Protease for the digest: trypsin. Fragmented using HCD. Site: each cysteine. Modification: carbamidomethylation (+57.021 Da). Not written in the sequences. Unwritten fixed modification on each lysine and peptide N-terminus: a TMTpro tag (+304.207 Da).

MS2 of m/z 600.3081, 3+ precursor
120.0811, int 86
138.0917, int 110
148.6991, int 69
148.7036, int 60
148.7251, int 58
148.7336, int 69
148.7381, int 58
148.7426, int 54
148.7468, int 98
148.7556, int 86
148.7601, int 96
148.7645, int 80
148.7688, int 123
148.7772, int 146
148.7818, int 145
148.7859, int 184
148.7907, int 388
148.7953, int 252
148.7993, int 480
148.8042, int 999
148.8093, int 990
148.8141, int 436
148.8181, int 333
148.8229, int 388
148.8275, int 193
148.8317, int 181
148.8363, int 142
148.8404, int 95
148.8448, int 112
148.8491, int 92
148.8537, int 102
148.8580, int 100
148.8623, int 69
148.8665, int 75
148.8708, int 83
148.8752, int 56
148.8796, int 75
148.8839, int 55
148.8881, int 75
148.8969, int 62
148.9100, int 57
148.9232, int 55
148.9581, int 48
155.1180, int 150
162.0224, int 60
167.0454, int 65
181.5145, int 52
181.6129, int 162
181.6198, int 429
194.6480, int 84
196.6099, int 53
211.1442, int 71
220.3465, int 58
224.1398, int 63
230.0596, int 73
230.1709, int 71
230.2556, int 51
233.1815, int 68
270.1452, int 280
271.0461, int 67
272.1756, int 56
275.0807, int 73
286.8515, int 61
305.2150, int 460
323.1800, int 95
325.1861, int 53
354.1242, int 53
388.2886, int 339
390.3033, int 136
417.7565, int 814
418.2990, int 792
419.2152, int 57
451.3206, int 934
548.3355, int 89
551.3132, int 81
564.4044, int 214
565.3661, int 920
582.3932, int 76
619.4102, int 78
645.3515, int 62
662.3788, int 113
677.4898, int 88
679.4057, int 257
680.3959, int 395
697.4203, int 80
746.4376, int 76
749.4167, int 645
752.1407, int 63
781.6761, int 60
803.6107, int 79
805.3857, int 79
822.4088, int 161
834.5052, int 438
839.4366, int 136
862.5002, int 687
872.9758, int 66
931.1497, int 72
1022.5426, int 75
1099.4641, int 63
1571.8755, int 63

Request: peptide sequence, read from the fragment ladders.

The precursor at m/z 600.3081 with charge 3+ has a neutral mass of 1797.902 Da.

y-ion series, C-terminus onward, starting at 19.018 (water plus a proton):
y1 451.3206: +432.3028 = K(+304.21)
y3 679.4057: +228.0851 = a gap, perhaps M + P, or N + N
y4 839.4366: +160.0309 = C(+57.02)
From the last y ion up to MH+: 959.47 = residues left unassigned

Series: b; read from: N-terminus; start: a proton (1.007):
b1 418.2990: +417.2917 = L/I with the terminal +304.21
b2 565.3661: +147.0671 = F
b3 680.3959: +115.0298 = D

The complement of y 839.4366 lies 280.08 from b 680.3959: residues left unassigned

Reading, N- to C-terminus: LFD{280.08}C{228.0851}K (unresolved stretches are given as masses). Each L may be isoleucine.

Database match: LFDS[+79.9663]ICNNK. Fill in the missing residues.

280.08 Da is S[+79.9663]I, whose residues add up to 280.082.
228.0851 Da is NN, whose residues add up to 228.086.
Peptide mass: 1797.898 Da (calculated).

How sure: firm, 99%
Fragment annotation: 451.3206 (y1); 679.4057 (y3); 839.4366 (y4); 418.2990 (b1); 565.3661 (b2); 680.3959 (b3); 548.3355 (y2-NH3); 822.4088 (y4-NH3); 662.3788 (b3-H2O); 749.4167 (b4-H3PO4); 862.5002 (b5-H3PO4); 390.3033 (a1); 120.0811 (imm F); 305.2150 (intact tag)